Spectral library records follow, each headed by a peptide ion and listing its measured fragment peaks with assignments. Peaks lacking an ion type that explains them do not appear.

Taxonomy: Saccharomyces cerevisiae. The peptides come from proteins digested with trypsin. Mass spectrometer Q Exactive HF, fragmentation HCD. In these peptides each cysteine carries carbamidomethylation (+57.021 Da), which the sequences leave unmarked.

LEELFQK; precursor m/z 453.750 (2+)
120.081;397 <Imm-F>
129.102;188 <y1-H2O>
130.086;88 <y1-NH3>
147.113;157 <y1>
215.139;1000 <a2>
225.123;26 <b2-H2O>
233.165;36 <LF-CO internal>
241.081;25 <EE-H2O internal>
243.134;545 <b2>
257.161;178 <y2-H2O>
258.145;314 <y2-NH3>
259.090;99 <EE internal>
261.159;44 <LF internal>
275.171;256 <y2>
276.135;238 <FQ internal>
354.166;97 <b3-H2O>
372.178;247 <b3>
388.200;22 <y6-H2O^2>
389.217;75 <LFQ internal>
390.202;66 <ELF internal>
405.214;33 <y3-NH3>
422.240;426 <y3>
519.244;54 <EELF internal>
535.325;262 <y4>
646.357;182 <y5-H2O>
664.367;661 <y5>
775.401;179 <y6-H2O>
793.409;585 <y6>
Match probability: 99%

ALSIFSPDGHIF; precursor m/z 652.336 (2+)
110.072;185 <Imm-H>
120.081;1000 <Imm-F>
157.134;810 <a2>
185.129;580 <b2>
254.150;578 <b3-H2O>
261.161;140 <y2-H2O>
272.160;434 <b3>
279.170;88 <y2>
308.172;90 <GHI internal>
343.166;95 <y6^2>
348.192;156 <SIF internal>
367.235;140 <b4-H2O>
407.168;276 <PDGH internal>
416.229;92 <y3>
473.252;134 <y4>
520.252;276 <PDGHI internal>
685.331;406 <y6>
754.352;229 <y7-H2O>
772.362;287 <y7>
919.432;254 <y8>
1119.550;102 <y10>
Match probability: 99%

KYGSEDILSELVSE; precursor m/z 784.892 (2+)
102.055;357 <Imm-E>
136.076;1000 <Imm-Y>
148.060;248 <y1>
217.082;401 <y2-H2O>
235.091;617 <y2>
330.167;136 <LSE internal>
565.260;96 <b5>
680.287;293 <b6>
793.374;174 <b7>
906.460;154 <b8>
1122.530;438 <b10>
1235.615;268 <b11>
Match probability: 99%

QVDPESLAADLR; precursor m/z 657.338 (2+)
101.071;237 <a1>
102.055;192 <Imm-E>
175.119;344 <y1>
200.139;573 <a2>
210.124;147 <b2-H2O>
211.109;231 <b2-NH3>
228.135;223 <b2>
288.203;1000 <y2>
325.150;414 <b3-H2O>
486.263;146 <y9^2>
545.304;225 <y5>
648.334;147 <precursor-H2O^2>
745.423;325 <y7>
971.515;729 <y9>
1086.541;275 <y10>
Match probability: 99%